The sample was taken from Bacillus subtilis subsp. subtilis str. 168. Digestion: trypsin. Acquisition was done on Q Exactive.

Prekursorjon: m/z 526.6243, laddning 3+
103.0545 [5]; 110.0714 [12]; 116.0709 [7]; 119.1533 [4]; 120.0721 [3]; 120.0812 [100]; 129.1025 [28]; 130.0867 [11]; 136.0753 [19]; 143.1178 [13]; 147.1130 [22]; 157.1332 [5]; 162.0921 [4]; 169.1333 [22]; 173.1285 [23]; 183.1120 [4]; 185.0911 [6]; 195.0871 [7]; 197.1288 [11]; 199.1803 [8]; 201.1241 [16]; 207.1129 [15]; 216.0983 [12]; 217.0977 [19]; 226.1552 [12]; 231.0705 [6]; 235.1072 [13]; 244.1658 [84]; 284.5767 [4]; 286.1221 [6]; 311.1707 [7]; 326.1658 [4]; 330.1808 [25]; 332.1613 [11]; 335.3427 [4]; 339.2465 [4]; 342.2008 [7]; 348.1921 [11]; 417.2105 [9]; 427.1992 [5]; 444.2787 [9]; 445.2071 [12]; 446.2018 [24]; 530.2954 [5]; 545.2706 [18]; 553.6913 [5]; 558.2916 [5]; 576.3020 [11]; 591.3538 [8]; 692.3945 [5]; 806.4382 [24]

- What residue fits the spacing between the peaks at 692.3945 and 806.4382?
  Gap: 114.0437 | Match: asparagine (N) | Residue mass: 114.0429

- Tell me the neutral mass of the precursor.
  1576.851 Da, i.e. (m/z − 1.00728) × 3.

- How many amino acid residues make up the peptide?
  It contains 14 residues.

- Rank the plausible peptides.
  FSILDPVNTFTVPK
Conf.: 99%
Runners-up: nothing close

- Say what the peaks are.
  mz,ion
120.0812,Imm-F
129.1025,y(1)-H2O
130.0867,y(1)-NH3
147.1130,y(1)
169.1333,internal PV-CO
173.1285,internal SI-CO
183.1120,internal SI-H2O
197.1288,internal PV
201.1241,internal SI
207.1129,a(2)
216.0983,internal NT
217.0977,b(2)-H2O
226.1552,y(2)-H2O
235.1072,b(2)
244.1658,y(2)
311.1707,internal PVN
330.1808,b(3)-H2O
342.2008,internal ILD
348.1921,b(3)
444.2787,y(4)
558.2916,b(5)-H2O
576.3020,b(5)
591.3538,y(5)
692.3945,y(6)
806.4382,y(7)

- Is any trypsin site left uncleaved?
  None present.

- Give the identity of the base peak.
  What appears at m/z 120.0812 is Imm-F, namely the immonium ion of phenylalanine.

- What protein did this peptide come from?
  Probable NADH-dependent butanol dehydrogenase 1 (yugJ, O05239), residues 172 to 185.

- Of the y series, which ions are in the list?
  y1, y2, y4, y5, y6 and y7.